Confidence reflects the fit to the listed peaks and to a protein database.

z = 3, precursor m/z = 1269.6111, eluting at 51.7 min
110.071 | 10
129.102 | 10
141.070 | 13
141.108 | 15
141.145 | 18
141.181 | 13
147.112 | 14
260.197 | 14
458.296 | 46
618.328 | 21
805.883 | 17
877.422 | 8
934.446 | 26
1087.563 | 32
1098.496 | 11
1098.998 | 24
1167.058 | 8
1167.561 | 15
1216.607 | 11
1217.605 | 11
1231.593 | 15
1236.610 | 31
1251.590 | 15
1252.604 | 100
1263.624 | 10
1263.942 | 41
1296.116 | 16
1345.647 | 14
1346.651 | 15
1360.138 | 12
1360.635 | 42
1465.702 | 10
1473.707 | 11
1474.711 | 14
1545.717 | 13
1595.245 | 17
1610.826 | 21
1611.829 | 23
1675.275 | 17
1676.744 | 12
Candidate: PQSPQQRPPLLQQC[Carbamidomethyl]C[Carbamidomethyl]NELHQEEPLC[Carbamidomethyl]VC[Carbamidomethyl]PTLK with a sodium ion in place of a proton (+21.982 Da); the site is not settled
Est. probability: 40%
Measured neutral mass: 3805.811 Da
Fragment ions:
H immonium 110.071
y_1-H2O+ 129.102
y_1+ 147.112
y_2+ 260.197
y_4+ 458.296
y_5+ 618.328
y_13++ 805.883
y_7+ 877.422
y_9+ 1087.563
b_18++ 1098.998
b_19++ 1167.561
y_10+ 1216.607
y_10+ isotope 1217.605
b_20++ 1231.593
prec-NH3+++ 1263.942
b_21++ 1296.116
y_11+ 1345.647
y_11+ isotope 1346.651
b_22++ 1360.635
b_24++ 1465.702
y_12+ 1473.707
y_12+ isotope 1474.711
b_25++ 1545.717
b_26++ 1595.245
b_27++ 1675.275

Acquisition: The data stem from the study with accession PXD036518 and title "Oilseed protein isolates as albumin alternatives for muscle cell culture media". Sample conditions: organism: Brassica napus; material: rapeseed protein isolate; extract: alkaline extraction, acid precipitation, soluble at pH 7.2, ultrafiltration 3 kDa. Protease used: trypsin. Fragmentation was carried out by HCD, with Orbitrap Exploris 480 as the instrument.